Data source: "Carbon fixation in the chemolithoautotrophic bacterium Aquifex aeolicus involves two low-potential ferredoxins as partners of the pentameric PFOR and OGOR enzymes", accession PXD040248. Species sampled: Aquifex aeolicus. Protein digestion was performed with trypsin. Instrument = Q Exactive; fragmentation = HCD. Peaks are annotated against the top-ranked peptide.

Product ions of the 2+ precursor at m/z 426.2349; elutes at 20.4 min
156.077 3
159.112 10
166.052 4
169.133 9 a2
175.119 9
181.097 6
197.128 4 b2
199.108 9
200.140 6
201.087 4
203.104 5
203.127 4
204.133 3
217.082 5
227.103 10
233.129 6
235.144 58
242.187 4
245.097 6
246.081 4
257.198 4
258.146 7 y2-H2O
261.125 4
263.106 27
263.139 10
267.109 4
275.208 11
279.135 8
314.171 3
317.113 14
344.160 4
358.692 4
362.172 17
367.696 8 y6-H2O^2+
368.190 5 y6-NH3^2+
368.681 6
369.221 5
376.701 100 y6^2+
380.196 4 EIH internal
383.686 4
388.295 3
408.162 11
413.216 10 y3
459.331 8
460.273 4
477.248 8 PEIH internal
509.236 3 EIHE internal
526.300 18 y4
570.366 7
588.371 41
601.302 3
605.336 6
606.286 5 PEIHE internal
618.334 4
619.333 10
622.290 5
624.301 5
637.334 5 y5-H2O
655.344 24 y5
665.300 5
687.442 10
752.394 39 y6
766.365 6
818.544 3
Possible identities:
1) VPEIHEK, probability 0.90
PTMs: none | Molecular formula: C38H62N10O12 | Matched intensity: 38% | Cleavages seen: 4 of 6 | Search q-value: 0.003 | Protein: Uncharacterized protein aq_1545 (aq_1545, O67499) | Protein positions: 339-345 | Observed mass: 850.455 Da | Stretches of unproven order: H5-K7